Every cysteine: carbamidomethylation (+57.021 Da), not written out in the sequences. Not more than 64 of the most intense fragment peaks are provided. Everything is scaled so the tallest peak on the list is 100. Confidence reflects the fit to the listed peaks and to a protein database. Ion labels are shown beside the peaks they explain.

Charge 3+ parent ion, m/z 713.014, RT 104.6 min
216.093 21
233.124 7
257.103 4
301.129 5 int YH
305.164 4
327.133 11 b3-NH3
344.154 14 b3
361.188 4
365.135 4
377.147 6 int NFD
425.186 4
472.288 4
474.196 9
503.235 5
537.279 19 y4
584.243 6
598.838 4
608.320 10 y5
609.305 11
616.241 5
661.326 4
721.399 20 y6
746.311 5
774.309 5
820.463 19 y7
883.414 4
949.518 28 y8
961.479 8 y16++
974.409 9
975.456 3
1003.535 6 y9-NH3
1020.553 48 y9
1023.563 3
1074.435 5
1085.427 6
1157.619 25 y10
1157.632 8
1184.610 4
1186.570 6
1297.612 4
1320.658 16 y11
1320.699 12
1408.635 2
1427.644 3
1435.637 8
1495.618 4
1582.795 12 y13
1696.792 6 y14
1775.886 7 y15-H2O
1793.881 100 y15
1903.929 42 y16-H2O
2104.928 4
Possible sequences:
1. SQQPNFDYHAEVLAFSQR (99%)
Cleavages seen: 12 of 17 | Observed mass: 2136.020 Da | Residues whose order the peaks leave open: S1-Q2, F6-D7, F15-R18

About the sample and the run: The material is from Xenopus laevis. Sample details: material: chromatin immunoprecipitate from sperm nuclei replicated in egg extract; extract: formaldehyde cross-linked chromatin immunoprecipitation, in-gel tryptic digest. The peptides come from proteins digested with trypsin. Instrument | TripleTOF 4600.